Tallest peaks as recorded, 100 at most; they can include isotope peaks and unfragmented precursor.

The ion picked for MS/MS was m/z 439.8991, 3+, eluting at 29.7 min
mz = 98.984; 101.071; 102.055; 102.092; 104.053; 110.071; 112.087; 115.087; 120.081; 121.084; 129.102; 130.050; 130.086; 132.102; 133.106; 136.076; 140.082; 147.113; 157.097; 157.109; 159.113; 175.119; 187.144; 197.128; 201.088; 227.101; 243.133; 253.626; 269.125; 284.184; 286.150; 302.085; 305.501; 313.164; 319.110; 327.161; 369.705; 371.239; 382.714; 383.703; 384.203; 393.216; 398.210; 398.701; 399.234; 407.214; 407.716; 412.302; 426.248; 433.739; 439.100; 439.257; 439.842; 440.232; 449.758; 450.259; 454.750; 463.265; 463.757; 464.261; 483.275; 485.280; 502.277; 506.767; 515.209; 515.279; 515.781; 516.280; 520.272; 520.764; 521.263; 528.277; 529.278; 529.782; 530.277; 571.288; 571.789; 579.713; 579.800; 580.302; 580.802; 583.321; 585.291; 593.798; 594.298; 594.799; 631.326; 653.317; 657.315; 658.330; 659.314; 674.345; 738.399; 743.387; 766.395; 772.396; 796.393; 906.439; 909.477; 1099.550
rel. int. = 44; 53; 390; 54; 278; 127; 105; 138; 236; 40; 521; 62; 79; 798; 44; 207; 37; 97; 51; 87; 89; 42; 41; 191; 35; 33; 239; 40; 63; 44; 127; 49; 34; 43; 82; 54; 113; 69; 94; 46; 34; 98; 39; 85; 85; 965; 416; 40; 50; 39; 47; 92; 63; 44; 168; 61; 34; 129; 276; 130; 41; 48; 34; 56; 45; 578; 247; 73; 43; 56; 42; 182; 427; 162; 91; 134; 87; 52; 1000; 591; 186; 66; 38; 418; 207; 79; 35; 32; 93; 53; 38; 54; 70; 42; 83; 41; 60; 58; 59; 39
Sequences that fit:
- RELEERIMEL | 0.99
PTMs: none
Elemental formula: C55H96N16O19S
Theoretical neutral mass: 1316.6758 Da
Bond coverage: 8 of 9
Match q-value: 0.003
Organism: Homo sapiens
Observed mass: 1316.675 Da
Order not fixed by the main ion series: R1-E2
Fragment assignments: y1 132.102; b2 286.150; b3 399.234; b4 528.277; b5 657.315; b6++ 407.214; b7++ 463.757; b8++ 529.278; b9++ 593.798; y2-H2O 243.133; y6-H2O 772.396; b2-NH3 269.125; b6-NH3 796.393; b6-H2O++ 398.210; b6-NH3++ 398.701; b7-NH3 909.477; b7-H2O++ 454.750; b8-H2O++ 520.272; b8-NH3++ 520.764; b9-NH3++ 585.291; a3 371.239; internal-ERIM 530.277; Imm-E 102.055; Imm-M 104.053; Imm-R-NH3 112.087; y1 iso1 133.106; b6++ iso1 407.716; b7++ iso1 464.261; b8-NH3++ iso1 521.263; b8++ iso1 529.782; b9++ iso1 594.298; b9++ iso2 594.799

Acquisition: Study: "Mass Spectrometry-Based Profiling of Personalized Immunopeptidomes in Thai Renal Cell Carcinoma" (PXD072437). The sample analysed here came from Homo sapiens. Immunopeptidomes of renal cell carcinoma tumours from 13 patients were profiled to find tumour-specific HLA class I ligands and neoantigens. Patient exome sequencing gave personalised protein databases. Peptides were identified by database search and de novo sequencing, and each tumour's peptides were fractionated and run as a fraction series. The peptides went into the measurement without being digested by a protease. Acquired on Q Exactive HF.